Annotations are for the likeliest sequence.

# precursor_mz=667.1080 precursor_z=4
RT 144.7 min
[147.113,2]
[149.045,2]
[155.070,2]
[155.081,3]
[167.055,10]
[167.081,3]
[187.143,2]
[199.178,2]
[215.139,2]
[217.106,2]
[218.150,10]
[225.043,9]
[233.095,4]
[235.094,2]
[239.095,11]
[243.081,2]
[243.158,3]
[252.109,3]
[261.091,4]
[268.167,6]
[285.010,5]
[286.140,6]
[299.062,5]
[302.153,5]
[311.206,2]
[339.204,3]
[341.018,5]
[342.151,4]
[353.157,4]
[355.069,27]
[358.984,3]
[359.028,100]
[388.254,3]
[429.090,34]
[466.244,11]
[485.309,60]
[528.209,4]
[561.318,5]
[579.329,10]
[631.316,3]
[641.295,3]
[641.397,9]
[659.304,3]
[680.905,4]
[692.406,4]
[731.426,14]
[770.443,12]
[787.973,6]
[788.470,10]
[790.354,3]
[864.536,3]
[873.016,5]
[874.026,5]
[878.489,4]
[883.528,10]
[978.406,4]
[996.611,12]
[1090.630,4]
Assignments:
ion	m/z
y5	485.309
y15^2	731.426
y10	996.611
y8	770.443
y9	883.528
y16^2 M+1	788.470
y2	218.150
y7	641.397
internal PGL	268.167
y16^2	787.973
internal VEG	286.140
internal GIM	302.153
y18^2	873.016
b3-18	342.151
b9	978.406
internal TGGH	353.157
y14^2	680.905
b5-18	528.209
b2	261.091
a2	233.095
b6-18	641.295
internal PGLA	339.204
b6	659.304
b7	790.354
y5^2	243.158
internal GGH	252.109
y4	388.254
a6	631.316
b2-18	243.081
y1	147.113
Hits:
1. EMVEGIMMGLLTGGHILLEGVPGLAK, probability 99%
Modified residues: none
Molecular formula: C118H201N29O34S3
Calculated monoisotopic mass: 2664.4053 Da
Mass error: -0.9 ppm
Backbone bonds with an ion: 16 of 25
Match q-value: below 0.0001
Observed mass: 2664.403 Da
Order not shown by the fragments: E1-M2, V3-I6, G13-I16, G20-V21, G23-L24

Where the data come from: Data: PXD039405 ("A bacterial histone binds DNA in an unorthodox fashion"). Sample details: organism: Bdellovibrio bacteriovorus; material: cells; extract: whole cell extract; method: Q Exactive, HCD, 120 min gradient. enzyme=trypsin. MS/MS fragmentation: HCD.